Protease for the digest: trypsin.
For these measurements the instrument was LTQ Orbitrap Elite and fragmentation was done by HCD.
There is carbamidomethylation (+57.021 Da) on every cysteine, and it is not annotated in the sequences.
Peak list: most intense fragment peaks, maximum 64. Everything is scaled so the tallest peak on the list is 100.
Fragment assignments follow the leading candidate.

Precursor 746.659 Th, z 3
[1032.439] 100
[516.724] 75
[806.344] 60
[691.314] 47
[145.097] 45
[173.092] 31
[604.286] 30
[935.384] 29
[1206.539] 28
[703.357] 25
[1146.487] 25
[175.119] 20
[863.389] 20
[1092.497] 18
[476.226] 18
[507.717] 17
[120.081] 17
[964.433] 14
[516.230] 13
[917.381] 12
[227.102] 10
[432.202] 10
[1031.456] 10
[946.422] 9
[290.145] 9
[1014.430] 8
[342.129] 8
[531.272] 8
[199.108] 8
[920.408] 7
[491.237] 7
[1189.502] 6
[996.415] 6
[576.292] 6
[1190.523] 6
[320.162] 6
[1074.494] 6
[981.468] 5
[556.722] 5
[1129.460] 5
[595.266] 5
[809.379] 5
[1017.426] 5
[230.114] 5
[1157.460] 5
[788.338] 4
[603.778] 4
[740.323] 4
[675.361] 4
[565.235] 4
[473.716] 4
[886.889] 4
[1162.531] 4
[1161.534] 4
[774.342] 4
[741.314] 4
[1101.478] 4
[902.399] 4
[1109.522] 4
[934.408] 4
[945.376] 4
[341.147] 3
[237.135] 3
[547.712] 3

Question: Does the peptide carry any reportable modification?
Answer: Yes, deamidation on Q12.

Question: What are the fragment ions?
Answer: y1 +R at 175.12; y2 +D at 290.15; y3 +W at 476.23; y5 +SQ at 691.31; y6 +D at 806.34; y7 +Q[+0.9840] at 935.38; y8 +P at 1032.44; y8 2+ at 516.72; y9 +N at 1146.49; b2 +TA at 173.09; b3 +F at 320.16; b5 +FH at 604.29; b6 +V at 703.36; b7 +C at 863.39; b7 2+ at 432.20; b8 +T at 964.43; b9 +Q at 1092.50; b10 +N at 1206.54; b10 2+ at 603.78; b13 2+ +PQ[+0.9840]D at 774.34; y6-H2O at 788.34; y7-H2O at 917.38; y8-H2O at 1014.43; y8-H2O 2+ at 507.72; y9-NH3 at 1129.46; y9-NH3 2+ at 565.24; b8-H2O at 946.42; b8-H2O 2+ at 473.72; b9-H2O at 1074.49; b10-NH3 at 1189.50; b10-NH3 2+ at 595.27; a2 at 145.10; a5 at 576.29; a6 at 675.36; internal PQ[+0.9840]-CO at 199.11; internal PQ[+0.9840] at 227.10; internal TQ at 230.11; internal HV at 237.14; internal NPQ[+0.9840] at 341.15; internal PQ[+0.9840]D at 342.13; internal FFHV at 531.27; imm F at 120.08

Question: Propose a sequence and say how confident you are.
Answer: TAFFHVCTQNPQ[+0.9840]DSQWDR (98%)

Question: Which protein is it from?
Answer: Cyclic GMP-AMP synthase (CGAS, Q8N884), residues 440 to 457.

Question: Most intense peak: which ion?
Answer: Assignment for m/z 1032.439: y8, i.e. the last 8 residues (PQDSQWDR), charge 1+.

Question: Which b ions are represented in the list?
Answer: b2, b3, b5, b6, b7, b8, b9, b10 and b13.

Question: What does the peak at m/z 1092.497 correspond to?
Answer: m/z 1092.497 is due to b9, that is, the first 9 residues (TAFFHVCTQ), charge 1+.